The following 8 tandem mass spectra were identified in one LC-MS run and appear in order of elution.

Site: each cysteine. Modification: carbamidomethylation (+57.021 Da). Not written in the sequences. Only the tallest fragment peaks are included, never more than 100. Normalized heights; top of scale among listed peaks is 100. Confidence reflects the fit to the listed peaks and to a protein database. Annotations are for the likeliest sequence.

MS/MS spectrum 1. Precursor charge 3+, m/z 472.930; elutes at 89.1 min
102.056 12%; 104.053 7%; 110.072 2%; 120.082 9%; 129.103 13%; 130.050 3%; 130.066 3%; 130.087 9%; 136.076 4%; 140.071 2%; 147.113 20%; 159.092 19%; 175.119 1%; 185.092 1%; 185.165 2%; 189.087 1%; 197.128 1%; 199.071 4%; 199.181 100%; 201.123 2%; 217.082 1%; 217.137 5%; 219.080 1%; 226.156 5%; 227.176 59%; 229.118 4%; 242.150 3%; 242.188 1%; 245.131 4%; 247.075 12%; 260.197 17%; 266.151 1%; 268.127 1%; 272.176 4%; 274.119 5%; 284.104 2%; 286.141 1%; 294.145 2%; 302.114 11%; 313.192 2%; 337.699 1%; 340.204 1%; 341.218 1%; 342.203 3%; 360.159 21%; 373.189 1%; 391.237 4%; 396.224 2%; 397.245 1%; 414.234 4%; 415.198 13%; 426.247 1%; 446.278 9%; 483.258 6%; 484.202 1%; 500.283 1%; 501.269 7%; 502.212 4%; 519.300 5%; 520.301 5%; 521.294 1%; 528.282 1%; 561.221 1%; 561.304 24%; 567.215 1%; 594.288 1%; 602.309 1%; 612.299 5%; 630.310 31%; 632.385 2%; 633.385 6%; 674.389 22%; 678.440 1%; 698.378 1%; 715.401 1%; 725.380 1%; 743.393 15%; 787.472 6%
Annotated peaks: 147.113 (y1 +K), 260.197 (y2 +L), 446.278 (y3 +W), 561.304 (y4 +D), 674.389 (y5 +L), 337.699 (y5++), 787.472 (y6 +L), 226.156 (b2 +KP), 414.234 (b4 +ST), 501.269 (b5 +S), 630.310 (b6 +E), 743.393 (b7 +L), 129.103 (y1-H2O), 130.087 (y1-NH3), 242.188 (y2-H2O), 396.224 (b4-H2O), 483.258 (b5-H2O), 612.299 (b6-H2O), 725.380 (b7-H2O), 715.401 (a7), 286.141 (internal PST), 342.203 (internal LLD), 415.198 (internal LDW), 502.212 (internal PSTSE), 528.282 (internal LLDW), 102.056 (immonium E), 159.092 (immonium W)
Assignment: KPSTSELLDWLK
Match confidence: 0.99
Modifications: none; Formula: C65H105N15O20; Monoisotopic mass: 1415.7660 Da; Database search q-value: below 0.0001; Order not fixed by the main ion series: K1-P2, S3-T4

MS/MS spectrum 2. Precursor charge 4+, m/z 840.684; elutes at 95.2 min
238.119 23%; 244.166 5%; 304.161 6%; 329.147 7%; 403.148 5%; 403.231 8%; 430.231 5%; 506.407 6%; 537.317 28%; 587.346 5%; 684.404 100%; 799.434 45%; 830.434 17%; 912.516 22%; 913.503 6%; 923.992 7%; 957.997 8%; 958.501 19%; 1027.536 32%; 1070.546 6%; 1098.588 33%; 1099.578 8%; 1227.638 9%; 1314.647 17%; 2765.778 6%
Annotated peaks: 304.161 (y2 +ER), 403.231 (y3 +V), 587.346 (y5 +AL), 684.404 (y6 +P), 799.434 (y7 +D), 912.516 (y8 +L), 1027.536 (y9 +D), 1098.588 (y10 +A), 1227.638 (y11 +E), 1314.647 (y12 +S), 329.147 (b3 +AQE), 1070.546 (b10), 830.434 (b16-H2O++), 957.997 (b19-H2O++), 958.501 (b19-NH3++), 403.148 (internal SEAD)
Assignment: AQEIGKQIAMHIAATNPASLSEADLDPALVER
Match confidence: 0.90
Modifications: none; Formula: C144H239N41O49S; Monoisotopic mass: 3358.7191 Da; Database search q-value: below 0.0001; Order not fixed by the main ion series: A1-E3, I4-M10, H11-L20, A28-L29, E31-R32

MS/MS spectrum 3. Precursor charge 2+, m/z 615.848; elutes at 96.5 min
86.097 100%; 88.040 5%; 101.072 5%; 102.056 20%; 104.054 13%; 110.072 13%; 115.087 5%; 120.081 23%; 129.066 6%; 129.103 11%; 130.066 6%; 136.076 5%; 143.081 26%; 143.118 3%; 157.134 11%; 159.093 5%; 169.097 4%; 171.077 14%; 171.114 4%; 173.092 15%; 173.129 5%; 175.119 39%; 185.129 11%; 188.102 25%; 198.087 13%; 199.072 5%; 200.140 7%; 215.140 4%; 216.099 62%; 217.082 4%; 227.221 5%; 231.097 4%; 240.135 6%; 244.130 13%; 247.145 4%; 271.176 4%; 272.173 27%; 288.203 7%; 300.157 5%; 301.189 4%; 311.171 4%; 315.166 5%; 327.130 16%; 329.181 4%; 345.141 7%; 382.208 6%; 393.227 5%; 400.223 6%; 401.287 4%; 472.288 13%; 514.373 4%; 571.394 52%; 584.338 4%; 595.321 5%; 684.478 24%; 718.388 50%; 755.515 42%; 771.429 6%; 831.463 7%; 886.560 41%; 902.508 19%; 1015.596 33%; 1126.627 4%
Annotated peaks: 175.119 (y1 +R), 288.203 (y2 +L), 401.287 (y3 +I), 514.373 (y4 +L), 571.394 (y5 +G), 684.478 (y6 +L), 755.515 (y7 +A), 886.560 (y8 +M), 1015.596 (y9 +E), 216.099 (b2 +NT), 345.141 (b3 +E), 271.176 (y2-NH3), 198.087 (b2-H2O), 199.072 (b2-NH3), 327.130 (b3-H2O), 188.102 (a2), 143.118 (internal LG-CO), 157.134 (internal AL-CO), 171.114 (internal LG), 185.129 (internal AL), 231.097 (internal TE), 86.097 (immonium L/I), 102.056 (immonium E), 104.054 (immonium M)
Assignment: NTEMALGLILR
Match confidence: 0.99
Modifications: none; Formula: C53H95N15O16S; Monoisotopic mass: 1229.6802 Da; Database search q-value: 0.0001; Order not fixed by the main ion series: N1-T2

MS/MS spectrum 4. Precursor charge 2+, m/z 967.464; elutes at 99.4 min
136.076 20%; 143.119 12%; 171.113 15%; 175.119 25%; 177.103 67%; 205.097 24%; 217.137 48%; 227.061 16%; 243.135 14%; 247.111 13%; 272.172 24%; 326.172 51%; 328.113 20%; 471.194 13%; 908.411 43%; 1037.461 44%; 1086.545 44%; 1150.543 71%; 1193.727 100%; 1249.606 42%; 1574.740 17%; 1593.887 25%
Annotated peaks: 175.119 (y1 +R), 908.411 (y8), 1037.461 (y9 +E), 1150.543 (y10 +I), 1249.606 (y11 +V), 1086.545 (y10-CH4SO), 217.137 (a2), 326.172 (internal IDP), 328.113 (internal DPD)
Assignment: MIDPDLVIEAM[Oxidation]EDSLAR
Match confidence: 0.90
Modifications: oxidation on M11; Formula: C81H136N20O30S2; Monoisotopic mass: 1932.9173 Da; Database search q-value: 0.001; Order not fixed by the main ion series: M1-L6, A10-A16

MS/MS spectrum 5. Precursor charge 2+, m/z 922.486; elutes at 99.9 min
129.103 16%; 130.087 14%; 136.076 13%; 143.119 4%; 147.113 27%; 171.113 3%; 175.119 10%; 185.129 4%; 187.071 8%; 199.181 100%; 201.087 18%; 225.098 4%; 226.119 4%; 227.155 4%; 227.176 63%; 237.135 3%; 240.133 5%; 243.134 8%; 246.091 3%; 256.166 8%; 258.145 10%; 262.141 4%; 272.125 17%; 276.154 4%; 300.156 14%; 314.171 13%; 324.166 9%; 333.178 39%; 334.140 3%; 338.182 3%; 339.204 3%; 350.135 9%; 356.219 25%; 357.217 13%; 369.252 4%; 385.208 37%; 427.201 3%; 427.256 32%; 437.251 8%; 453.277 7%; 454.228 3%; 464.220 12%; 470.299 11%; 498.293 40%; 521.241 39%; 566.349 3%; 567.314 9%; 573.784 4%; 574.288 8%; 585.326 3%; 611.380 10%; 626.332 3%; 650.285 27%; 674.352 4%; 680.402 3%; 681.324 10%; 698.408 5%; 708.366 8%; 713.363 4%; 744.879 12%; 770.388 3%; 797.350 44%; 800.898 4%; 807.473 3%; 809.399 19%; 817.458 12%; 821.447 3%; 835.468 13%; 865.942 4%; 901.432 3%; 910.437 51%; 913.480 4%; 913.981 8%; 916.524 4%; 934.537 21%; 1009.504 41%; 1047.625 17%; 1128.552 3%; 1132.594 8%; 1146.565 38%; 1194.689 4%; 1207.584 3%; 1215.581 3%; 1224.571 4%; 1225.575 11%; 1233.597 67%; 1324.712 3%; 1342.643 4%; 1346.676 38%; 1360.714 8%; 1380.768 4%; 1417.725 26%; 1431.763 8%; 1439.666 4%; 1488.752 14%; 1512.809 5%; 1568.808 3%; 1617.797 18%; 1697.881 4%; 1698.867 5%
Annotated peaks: 147.113 (y1 +K), 276.154 (y2 +E), 333.178 (y3 +G), 464.220 (y4 +M), 521.241 (y5 +G), 650.285 (y6 +E), 797.350 (y7 +F), 910.437 (y8 +I), 1009.504 (y9 +V), 1146.565 (y10 +H), 573.784 (y10++), 1233.597 (y11 +S), 1346.676 (y12 +L), 1417.725 (y13 +A), 1488.752 (y14 +A), 744.879 (y14++), 1617.797 (y15 +E), 809.399 (y15++), 865.942 (y16++ +I), 227.176 (b2 +LI), 356.219 (b3 +E), 427.256 (b4 +A), 498.293 (b5 +A), 611.380 (b6 +L), 698.408 (b7 +S), 835.468 (b8 +H), 934.537 (b9 +V), 1047.625 (b10 +I), 1194.689 (b11 +F), 1380.768 (b13 +EG), 1568.808 (b15 +MG), 129.103 (y1-H2O), 130.087 (y1-NH3), 258.145 (y2-H2O), 1128.552 (y10-H2O), 1215.581 (y11-H2O), 800.898 (y15-NH3++), 680.402 (b7-H2O), 817.458 (b8-H2O), 916.524 (b9-H2O), 199.181 (a2), 470.299 (a5), 807.473 (a8), 913.480 (p-H2O++), 913.981 (p-NH3++), 185.129 (internal AL), 187.071 (internal EG), 201.087 (internal EA), 225.098 (internal SH), 237.135 (internal HV), 243.134 (internal IE), 246.091 (internal GMG), 256.166 (internal AAL), 272.125 (internal EAA), 314.171 (internal IEA), 324.166 (internal SHV), 334.140 (internal FEG), 338.182 (internal LSH), 385.208 (internal IEAA), 437.251 (internal LSHV)
Assignment: LIEAALSHVIFEGMGEK
Match confidence: 0.99
Modifications: none; Formula: C83H134N20O25S; Monoisotopic mass: 1842.9550 Da; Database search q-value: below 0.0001; Order not fixed by the main ion series: none

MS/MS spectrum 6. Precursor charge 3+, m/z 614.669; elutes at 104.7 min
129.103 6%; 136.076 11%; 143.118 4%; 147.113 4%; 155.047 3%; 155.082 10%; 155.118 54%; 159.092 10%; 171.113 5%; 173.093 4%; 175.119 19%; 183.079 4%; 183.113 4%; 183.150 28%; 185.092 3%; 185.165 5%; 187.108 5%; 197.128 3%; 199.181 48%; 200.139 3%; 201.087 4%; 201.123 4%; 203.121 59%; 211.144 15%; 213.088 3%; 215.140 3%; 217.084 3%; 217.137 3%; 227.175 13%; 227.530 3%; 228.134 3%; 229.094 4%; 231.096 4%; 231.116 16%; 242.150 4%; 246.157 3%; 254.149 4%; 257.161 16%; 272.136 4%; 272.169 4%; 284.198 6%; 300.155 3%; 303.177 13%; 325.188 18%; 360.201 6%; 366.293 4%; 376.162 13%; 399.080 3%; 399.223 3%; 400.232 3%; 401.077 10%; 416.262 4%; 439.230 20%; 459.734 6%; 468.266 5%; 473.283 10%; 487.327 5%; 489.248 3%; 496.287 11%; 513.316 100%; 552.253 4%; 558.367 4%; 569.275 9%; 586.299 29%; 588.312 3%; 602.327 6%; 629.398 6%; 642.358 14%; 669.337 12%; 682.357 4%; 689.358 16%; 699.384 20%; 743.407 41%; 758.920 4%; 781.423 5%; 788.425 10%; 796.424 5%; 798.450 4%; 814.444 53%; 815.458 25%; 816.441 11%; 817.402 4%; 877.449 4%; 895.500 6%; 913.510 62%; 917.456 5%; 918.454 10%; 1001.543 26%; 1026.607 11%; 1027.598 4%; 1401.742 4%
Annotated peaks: 175.119 (y1 +R), 246.157 (y2 +A), 303.177 (y3 +G), 416.262 (y4 +L), 513.316 (y5 +P), 257.161 (y5++), 642.358 (y6 +E), 743.407 (y7 +T), 814.444 (y8 +A), 913.510 (y9 +V), 1026.607 (y10 +I), 1401.742 (y13 +NNF), 231.116 (b2 +VM), 669.337 (b6), 496.287 (y5-NH3), 796.424 (y8-H2O), 895.500 (y9-H2O), 203.121 (a2), 143.118 (internal VA-CO), 155.082 (internal AT-H2O), 171.113 (internal VA), 173.093 (internal AT), 183.150 (internal PI-CO), 200.139 (internal IN-CO), 211.144 (internal PI), 213.088 (internal TE-H2O), 228.134 (internal IN), 229.094 (internal NN), 231.096 (internal TE), 242.150 (internal LGA), 284.198 (internal IVA), 325.188 (internal PIN), 376.162 (internal NNF), 439.230 (internal PINN), 489.248 (internal INNF), 586.299 (internal PINNF), 699.384 (internal PINNFI)
Assignment: VMPINNFIVATEPLGAR
Match confidence: 0.99
Modifications: none; Formula: C83H136N22O23S; Monoisotopic mass: 1840.9869 Da; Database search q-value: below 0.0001; Order not fixed by the main ion series: V1-M2, P3-I4

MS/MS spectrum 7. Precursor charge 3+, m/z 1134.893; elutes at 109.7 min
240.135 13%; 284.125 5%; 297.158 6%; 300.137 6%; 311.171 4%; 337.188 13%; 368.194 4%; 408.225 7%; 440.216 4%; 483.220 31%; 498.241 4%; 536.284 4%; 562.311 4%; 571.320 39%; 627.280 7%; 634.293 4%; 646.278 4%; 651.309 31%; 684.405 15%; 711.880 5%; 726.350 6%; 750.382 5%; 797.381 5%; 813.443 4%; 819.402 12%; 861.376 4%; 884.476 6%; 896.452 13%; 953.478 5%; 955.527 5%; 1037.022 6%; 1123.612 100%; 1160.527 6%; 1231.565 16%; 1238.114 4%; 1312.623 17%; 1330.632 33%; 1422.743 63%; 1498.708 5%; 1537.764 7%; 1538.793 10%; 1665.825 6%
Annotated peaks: 571.320 (y5), 684.405 (y6 +L), 813.443 (y7 +E), 884.476 (y8 +A), 955.527 (y9 +A), 1123.612 (y11 +PA), 562.311 (y11++), 1422.743 (y14 +PAM), 711.880 (y14++), 1537.764 (y15 +D), 1665.825 (y17 +GA), 1037.022 (y22++), 861.376 (b8), 1160.527 (b11 +AEV), 1231.565 (b12 +A), 1330.632 (b13 +V), 1498.708 (b15 +PA), 1312.623 (b13-H2O), 240.135 (internal APA), 284.125 (internal ADP), 297.158 (internal PAAG), 300.137 (internal PAM), 311.171 (internal APAA), 337.188 (internal PAPA), 368.194 (internal PAAGA), 408.225 (internal PAPAA), 440.216 (internal PAAAE), 483.220 (internal PAAGAD), 627.280 (internal PPTMAE)
Assignment: FGTEPPTMAEVAVPAPAAGADPAMPAAAELPAIDR
Match confidence: 0.90
Modifications: none; Formula: C150H236N38O48S2; Monoisotopic mass: 3401.6636 Da; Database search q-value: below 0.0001; Order not fixed by the main ion series: F1-M8, A9-V11, P14-A15, P16-A18, G19-A20, P22-M24, P25-A26, P31-R35

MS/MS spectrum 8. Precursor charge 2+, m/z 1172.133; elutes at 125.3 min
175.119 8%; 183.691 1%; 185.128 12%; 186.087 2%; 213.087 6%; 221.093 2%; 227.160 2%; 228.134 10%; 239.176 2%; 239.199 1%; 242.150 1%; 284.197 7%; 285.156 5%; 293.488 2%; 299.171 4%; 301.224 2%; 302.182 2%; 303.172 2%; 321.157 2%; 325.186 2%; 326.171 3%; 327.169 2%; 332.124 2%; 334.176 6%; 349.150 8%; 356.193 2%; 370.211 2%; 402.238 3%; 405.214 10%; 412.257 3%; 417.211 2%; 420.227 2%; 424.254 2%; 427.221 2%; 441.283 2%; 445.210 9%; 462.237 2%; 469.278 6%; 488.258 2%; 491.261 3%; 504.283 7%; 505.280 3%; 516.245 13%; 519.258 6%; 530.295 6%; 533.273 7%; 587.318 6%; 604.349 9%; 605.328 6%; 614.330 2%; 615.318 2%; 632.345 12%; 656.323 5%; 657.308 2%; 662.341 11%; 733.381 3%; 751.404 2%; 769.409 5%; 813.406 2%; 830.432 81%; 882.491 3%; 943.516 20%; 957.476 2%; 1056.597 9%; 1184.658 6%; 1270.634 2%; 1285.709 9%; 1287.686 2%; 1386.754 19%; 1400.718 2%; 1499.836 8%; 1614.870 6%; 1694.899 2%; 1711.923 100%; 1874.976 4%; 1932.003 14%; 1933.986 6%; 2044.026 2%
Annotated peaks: 175.119 (y1 +R), 662.341 (y5), 733.381 (y6 +A), 830.432 (y7 +P), 943.516 (y8 +L), 1056.597 (y9 +I), 1184.658 (y10 +Q), 1285.709 (y11 +T), 1386.754 (y12 +T), 1499.836 (y13 +I), 1614.870 (y14 +D), 1711.923 (y15 +P), 1874.976 (y16 +Y), 1932.003 (y17 +G), 185.128 (b2 +LA), 284.197 (b3 +V), 412.257 (b4 +Q), 469.278 (b5 +G), 632.345 (b6 +Y), 813.406 (y7-NH3), 1694.899 (y15-NH3), 614.330 (b6-H2O), 615.318 (b6-NH3), 1270.634 (b12-NH3), 441.283 (a5), 604.349 (a6), 186.087 (internal QG), 213.087 (internal PD), 221.093 (internal GY), 228.134 (internal VQ), 242.150 (internal QI), 285.156 (internal VQG), 299.171 (internal AVQ), 326.171 (internal PDI), 349.150 (internal QGY), 356.193 (internal AVQG), 427.221 (internal PDIT), 656.323 (internal PDITTQ)
Assignment: LAVQGYPDITTQILPAGPFWR
Match confidence: 0.99
Modifications: none; Formula: C111H167N27O29; Monoisotopic mass: 2342.2423 Da; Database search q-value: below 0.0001; Order not fixed by the main ion series: L1-A2, G17-W20

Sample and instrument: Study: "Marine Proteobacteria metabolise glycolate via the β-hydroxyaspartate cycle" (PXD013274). Sample source (organism): Paracoccus denitrificans PD1222. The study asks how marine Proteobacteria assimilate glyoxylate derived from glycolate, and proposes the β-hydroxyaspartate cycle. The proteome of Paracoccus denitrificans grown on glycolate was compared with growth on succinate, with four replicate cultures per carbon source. Experimental condition: strain: PD1222; material: cells; time: mid-exponential phase; extract: SDS lysate, tryptic peptides (SP3). Digestion was done with trypsin. Data were collected on Q Exactive.